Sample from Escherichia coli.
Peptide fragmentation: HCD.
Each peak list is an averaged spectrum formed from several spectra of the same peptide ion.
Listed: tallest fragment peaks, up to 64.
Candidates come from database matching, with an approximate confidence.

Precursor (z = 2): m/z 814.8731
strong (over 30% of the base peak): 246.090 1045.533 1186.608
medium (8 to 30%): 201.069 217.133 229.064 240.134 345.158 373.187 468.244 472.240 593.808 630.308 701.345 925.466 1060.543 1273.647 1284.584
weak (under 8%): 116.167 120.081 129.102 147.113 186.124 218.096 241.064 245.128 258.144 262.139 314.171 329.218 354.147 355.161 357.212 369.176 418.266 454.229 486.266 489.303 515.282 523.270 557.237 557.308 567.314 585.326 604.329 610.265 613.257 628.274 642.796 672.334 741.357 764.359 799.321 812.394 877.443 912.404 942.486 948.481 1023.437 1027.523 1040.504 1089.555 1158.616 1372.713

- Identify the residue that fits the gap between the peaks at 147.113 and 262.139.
  The residue mass of aspartate (D) is 115.027, which matches the gap of 115.026.

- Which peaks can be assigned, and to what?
  y1 +K	147.113
y2 +D	262.139
y5 +S(ph)AL	613.257
y7 +AD	799.321
y8 +L	912.404
y11 +PFQ	1284.584
y11^2+	642.796
b2 +MN	246.090
b3 +V	345.158
y1-H2O	129.102
y3-H2O	357.212
y5-H3PO4	515.282
y6-H3PO4	630.308
y7-H3PO4	701.345
y9-H3PO4	942.486
y9-NH3	1023.437
y10-H3PO4	1089.555
y11-H3PO4	1186.608
y11-H3PO4^2+	593.808
b2-NH3	229.064
a2	218.096
int(PF-CO)	217.133
int(PF)	245.128
int(PFQ)	373.187
int(PFQL)	486.266
int(PFQLA)	557.308
int(PFQLAD)	672.334
immonium F	120.081

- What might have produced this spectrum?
  MNVPFQLADS(ph)ALDK [0.99]

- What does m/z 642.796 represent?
  At m/z 642.796 the ion is y11^2+, which denotes the last 11 residues (PFQLADSALDK), charge 2+.

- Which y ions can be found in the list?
  y1, y2, y5, y7, y8 and y11.

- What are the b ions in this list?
  b2 and b3.